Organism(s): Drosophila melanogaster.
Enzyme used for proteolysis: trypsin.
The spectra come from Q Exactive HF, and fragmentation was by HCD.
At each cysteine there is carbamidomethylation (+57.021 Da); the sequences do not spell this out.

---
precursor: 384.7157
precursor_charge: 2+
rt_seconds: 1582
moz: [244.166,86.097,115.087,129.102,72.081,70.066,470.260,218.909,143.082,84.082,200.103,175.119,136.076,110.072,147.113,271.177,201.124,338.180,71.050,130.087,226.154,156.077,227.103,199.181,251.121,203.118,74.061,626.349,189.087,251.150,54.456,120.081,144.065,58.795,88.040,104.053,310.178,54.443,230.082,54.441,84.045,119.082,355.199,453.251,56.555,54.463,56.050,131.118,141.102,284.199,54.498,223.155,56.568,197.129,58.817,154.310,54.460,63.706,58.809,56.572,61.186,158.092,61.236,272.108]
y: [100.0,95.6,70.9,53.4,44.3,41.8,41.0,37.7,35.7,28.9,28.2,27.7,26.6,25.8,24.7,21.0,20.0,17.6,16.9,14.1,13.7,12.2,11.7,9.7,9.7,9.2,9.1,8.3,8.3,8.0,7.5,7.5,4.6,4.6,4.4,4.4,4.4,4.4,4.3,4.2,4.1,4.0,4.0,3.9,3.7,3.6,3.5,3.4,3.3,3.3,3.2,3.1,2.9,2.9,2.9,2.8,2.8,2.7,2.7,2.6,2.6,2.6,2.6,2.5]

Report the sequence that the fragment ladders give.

For precursor m/z 384.7157 and charge 2+: neutral mass 767.417 Da.

Series: y; read from: C-terminus; start: water plus a proton (19.018):
y1 147.113: +128.095 = K
y2 244.166: +97.053 = P
y4 470.260: +226.094 = a gap that may be E + P (this step gives no order)
y(n) 626.349: +156.089 = a gap that may be R, or G + V (this step gives no order)
From the last y ion up to MH+: 142.08 = a mass that would fit A + A

The b ladder begins at 1.007 (a proton) and is read from the N-terminus:
b2 143.082: +142.075 = a mass that would fit A + A
b3 200.103: +57.021 = G

b 200.103 plus y 470.260 differs from the neutral mass plus two protons by 99.07 = V

Combined: <gap 142.075>GV<gap 226.094>PK. These steps give only the mass of each gap.

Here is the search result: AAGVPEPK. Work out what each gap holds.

142.075: AA, 142.074 by calculation
226.094: PE, 226.095 by calculation
Whole peptide: calculated 767.418 Da, measured 767.417.

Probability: 99%
Identified fragments: 70.066: immonium P; 72.081: immonium V; 84.045: immonium E-H2O; 84.082: immonium K-NH3; 115.087: a2; 129.102: y1-H2O; 130.087: y1-NH3; 143.082: b2; 147.113: y1; 197.129: internal VP; 200.103: b3; 226.154: y2-H2O; 227.103: internal PE; 244.166: y2; 355.199: y3-H2O; 470.260: y4; 626.349: y6